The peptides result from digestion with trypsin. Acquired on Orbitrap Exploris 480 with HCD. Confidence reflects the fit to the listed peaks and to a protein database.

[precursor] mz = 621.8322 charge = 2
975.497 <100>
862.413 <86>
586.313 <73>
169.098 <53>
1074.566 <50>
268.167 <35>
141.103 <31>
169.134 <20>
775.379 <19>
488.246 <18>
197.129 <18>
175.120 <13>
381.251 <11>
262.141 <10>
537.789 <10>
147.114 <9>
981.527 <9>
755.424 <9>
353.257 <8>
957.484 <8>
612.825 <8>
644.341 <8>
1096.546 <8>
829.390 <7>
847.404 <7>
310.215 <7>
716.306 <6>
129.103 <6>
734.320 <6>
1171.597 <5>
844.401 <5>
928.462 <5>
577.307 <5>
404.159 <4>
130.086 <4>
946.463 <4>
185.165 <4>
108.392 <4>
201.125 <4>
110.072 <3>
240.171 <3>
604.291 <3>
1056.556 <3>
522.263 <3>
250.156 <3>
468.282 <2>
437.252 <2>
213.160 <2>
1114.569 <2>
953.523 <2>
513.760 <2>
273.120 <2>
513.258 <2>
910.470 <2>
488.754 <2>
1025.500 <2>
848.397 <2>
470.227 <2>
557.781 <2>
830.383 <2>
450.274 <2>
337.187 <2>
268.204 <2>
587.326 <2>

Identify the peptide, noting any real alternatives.
* APVLSMRPEDK	0.99

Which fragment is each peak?
147.114 [y1] | 262.141 [y2] | 644.341 [y5] | 775.379 [y6] | 862.413 [y7] | 975.497 [y8] | 1074.566 [y9] | 537.789 [y9 2+] | 586.313 [y10 2+] | 169.098 [b2] | 268.167 [b3] | 381.251 [b4] | 468.282 [b5] | 755.424 [b7] | 981.527 [b9] | 1096.546 [b10] | 129.103 [y1-H2O] | 130.086 [y1-NH3] | 470.227 [y4-H2O] | 844.401 [y7-H2O] | 957.484 [y8-H2O] | 1056.556 [y9-H2O] | 577.307 [y10-H2O 2+] | 250.156 [b3-H2O] | 450.274 [b5-H2O] | 141.103 [a2] | 240.171 [a3] | 353.257 [a4] | 953.523 [a9] | 612.825 [p-H2O 2+] | 169.134 [internal PV-CO] | 185.165 [internal VL-CO] | 197.129 [internal PV] | 201.125 [internal LS] | 213.160 [internal VL] | 310.215 [internal PVL]